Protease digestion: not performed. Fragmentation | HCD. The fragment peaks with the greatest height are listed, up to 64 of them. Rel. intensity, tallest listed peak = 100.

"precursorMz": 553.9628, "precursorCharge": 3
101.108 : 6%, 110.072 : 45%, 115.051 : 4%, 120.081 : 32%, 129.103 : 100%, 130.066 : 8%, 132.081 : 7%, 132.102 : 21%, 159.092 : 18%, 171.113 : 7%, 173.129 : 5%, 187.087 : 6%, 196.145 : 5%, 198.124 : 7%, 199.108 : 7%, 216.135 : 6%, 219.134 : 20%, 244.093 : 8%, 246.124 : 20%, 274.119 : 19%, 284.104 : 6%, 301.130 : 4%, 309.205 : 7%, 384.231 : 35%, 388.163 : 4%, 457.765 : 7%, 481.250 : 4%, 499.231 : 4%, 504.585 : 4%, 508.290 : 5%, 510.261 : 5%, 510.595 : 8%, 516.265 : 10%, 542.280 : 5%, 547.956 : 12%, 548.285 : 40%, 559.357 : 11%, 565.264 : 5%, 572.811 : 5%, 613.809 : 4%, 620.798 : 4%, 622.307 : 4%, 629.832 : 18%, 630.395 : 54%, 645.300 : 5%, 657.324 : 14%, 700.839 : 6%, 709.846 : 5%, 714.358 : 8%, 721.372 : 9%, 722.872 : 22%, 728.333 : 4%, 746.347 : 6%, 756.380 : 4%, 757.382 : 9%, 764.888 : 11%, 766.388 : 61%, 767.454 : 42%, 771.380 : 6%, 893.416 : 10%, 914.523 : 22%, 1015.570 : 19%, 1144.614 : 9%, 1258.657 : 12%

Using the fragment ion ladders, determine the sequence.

Neutral mass 1658.867 Da (precursor m/z 553.9628, 3+).

y series | from C-terminus | start H2O + H+ (19.018):
y1 132.102: +113.084 = L/I
y2 219.134: +87.032 = S
y? 559.357: +340.223 = an unresolved gap
y? 630.395: +71.038 = A
y? 767.454: +137.059 = H
y? 914.523: +147.069 = F
y? 1015.570: +101.047 = T
y? 1144.614: +129.044 = E
y? 1258.657: +114.043 = N
How far from the last y ion to MH+? 401.22 = an unresolved gap

For the b series, read from the N-terminus and start from a proton (1.007):
b2 216.135: +215.128 = possibly K + S (order not shown)
b? 645.300: +429.165 = an unresolved gap
b? 746.347: +101.047 = T
b? 893.416: +147.069 = F

The complement of y 1258.657 lies 186.09 from b 216.135: W

Sequence with mass gaps: (215.128 Da)WNETFHA(340.223 Da)SL. I and L are not distinguished.

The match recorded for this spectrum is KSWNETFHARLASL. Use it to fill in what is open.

215.128: KS, 215.127 by calculation
340.223: RLA, 340.222 by calculation
The whole peptide comes to 1658.853 Da, against 1658.867 measured.

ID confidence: secure, 99%
Fragment annotation:
766.388 y13++
630.395 y6
110.072 immonium H
767.454 y7
548.285 precursor-NH3+++
384.231 y7++
120.081 immonium F
722.872 y12++
914.523 y8
132.102 y1
246.124 int(SW-CO)
219.134 y2
1015.570 y9
274.119 int(SW)
629.832 y11++
159.092 immonium W
1258.657 y11
547.956 precursor-H2O+++
559.357 y5
764.888 b13++
893.416 b7
1144.614 y10
721.372 b12++
757.382 y13-H2O++
714.358 y12-NH3++
244.093 int(NE)
457.765 y8++
199.108 b2-NH3
198.124 b2-H2O
216.135 b2
101.108 a1
746.347 b6
645.300 b5
572.811 y10++
508.290 y9++
756.380 b13-NH3++
620.798 b10-NH3++
388.163 int(SWN)
728.333 b6-H2O
301.130 int(WN)
499.231 b4-NH3